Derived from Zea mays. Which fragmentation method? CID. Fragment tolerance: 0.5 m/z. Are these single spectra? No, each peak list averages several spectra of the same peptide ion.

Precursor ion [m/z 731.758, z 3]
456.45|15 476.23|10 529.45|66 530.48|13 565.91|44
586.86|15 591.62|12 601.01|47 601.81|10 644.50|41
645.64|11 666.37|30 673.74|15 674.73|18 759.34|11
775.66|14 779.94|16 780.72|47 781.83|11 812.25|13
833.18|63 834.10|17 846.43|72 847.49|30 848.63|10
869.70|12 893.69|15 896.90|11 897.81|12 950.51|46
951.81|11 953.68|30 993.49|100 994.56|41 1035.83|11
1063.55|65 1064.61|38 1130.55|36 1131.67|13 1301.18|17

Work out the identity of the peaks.
b2 456.45; y4 529.45; y4 isotope 530.48; y9++ 565.91; b9++ 601.01; y5 644.50; y5 isotope 645.64; b4 666.37; b10++ 674.73; y6 759.34; b12++ 775.66; b5 780.72; b5 isotope 781.83; b13++ 833.18; y7 846.43; y7 isotope 847.49; y15++ 869.70; b6 893.69; b14++ 896.90; b7 950.51; b15++ 953.68; y8 993.49; y8 isotope 994.56; b8 1063.55; b8 isotope 1064.61; y9 1130.55; y9 isotope 1131.67

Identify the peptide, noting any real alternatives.
1) (tmt)-LLPLNLGLHFSDDQLIR: 0.99

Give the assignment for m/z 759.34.
Peak m/z 759.34 -> y6: the last 6 residues (DDQLIR), charge 1+.

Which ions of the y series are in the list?
y4, y5, y6, y7, y8, y9 and y15.

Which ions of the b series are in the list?
b2, b4, b5, b6, b7, b8, b9, b10, b12, b13, b14 and b15.